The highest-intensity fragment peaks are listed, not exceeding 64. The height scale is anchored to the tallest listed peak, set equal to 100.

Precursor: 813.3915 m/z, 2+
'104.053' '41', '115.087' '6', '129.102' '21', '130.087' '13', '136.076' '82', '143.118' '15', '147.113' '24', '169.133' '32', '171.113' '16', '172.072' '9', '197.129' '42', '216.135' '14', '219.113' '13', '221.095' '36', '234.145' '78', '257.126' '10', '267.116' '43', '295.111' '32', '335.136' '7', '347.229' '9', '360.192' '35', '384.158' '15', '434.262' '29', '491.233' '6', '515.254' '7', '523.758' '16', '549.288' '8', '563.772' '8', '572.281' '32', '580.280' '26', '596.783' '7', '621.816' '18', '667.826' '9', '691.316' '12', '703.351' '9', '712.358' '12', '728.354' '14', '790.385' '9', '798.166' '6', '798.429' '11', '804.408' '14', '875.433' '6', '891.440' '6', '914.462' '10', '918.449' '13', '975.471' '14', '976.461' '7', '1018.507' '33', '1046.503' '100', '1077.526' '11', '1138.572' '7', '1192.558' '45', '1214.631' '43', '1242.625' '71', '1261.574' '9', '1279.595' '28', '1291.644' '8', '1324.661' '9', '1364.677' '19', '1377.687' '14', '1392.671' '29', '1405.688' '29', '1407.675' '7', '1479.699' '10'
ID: GNYAERVGAGAPVYMA
Estimated confidence: secure
Next best: none found
Modifications: none
Explained intensity: 62%
Backbone bonds with an ion: 10 of 15
Termini: one end was not made by the enzyme
Order taken from the database: G1-N2, A4-R6, G8-A9, M15-A16
Fragment ions:
104.053: Imm-M
136.076: Imm-Y
169.133: int. PV-CO
172.072: b2
197.129: int. PV
221.095: y2
257.126: int. GAGA
267.116: int. YM-CO
295.111: int. YM
335.136: b3
360.192: int. PVY
384.158: y3
491.233: int. PVYM
523.758: b11++
563.772: b12-NH3++
572.281: b12++
580.280: y5
621.816: b13++
691.316: b6
703.351: b14++
790.385: b7
918.449: b9
975.471: b10
1018.507: a11
1046.503: b11
1214.631: a13
1242.625: b13
1291.644: y13
1377.687: a14
1405.688: b14

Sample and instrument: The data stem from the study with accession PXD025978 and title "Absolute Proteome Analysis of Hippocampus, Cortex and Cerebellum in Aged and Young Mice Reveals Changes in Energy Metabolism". Species of origin: Mus musculus. Recorded for this sample: strain: C57BL/10J; extract: SDS lysate, MED FASP LysC and trypsin digest. Digestion: trypsin. The mass spectrometer used was Q Exactive HF, with HCD as the fragmentation method.